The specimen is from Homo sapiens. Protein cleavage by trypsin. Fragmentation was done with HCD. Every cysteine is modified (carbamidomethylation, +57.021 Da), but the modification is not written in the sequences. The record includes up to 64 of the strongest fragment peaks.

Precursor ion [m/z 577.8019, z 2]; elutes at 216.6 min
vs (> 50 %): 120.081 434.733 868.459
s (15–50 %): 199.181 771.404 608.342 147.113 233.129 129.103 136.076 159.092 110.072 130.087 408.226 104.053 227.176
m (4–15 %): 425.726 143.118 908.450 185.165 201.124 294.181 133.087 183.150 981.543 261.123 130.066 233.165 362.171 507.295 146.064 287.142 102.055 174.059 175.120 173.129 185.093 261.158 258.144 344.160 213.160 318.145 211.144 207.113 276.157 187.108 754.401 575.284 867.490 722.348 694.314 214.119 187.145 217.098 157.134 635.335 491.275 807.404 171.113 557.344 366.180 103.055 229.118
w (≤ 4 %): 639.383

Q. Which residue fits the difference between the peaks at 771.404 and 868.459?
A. Gap 97.055: proline (P), residue mass 97.053.

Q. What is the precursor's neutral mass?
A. 1153.589 Da, found by subtracting 1.00728 from the m/z and multiplying the difference by 2.

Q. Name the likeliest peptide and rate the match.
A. [Acetyl]-MLPYTVNFK - 0.99

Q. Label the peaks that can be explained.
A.
ion	m/z
y1+	147.113
y2+	294.181
y3+	408.226
y4+	507.295
y5+	608.342
y6+	771.404
y7+	868.459
y7++	434.733
y8+	981.543
y8++	491.275
b1+	174.059
b2+	287.142
y1-H2O+	129.103
y1-NH3+	130.087
y7-H2O++	425.726
a1+	146.064
int TV-CO	173.129
int LP-CO	183.150
int TV	201.124
int LP	211.144
int VN	214.119
int PY-CO	233.129
int PY	261.123
int PYT-H2O	344.160
int PYT	362.171
int PYTVN	575.284
int PYTVNF	722.348
immonium M	104.053
immonium F	120.081
immonium Y	136.076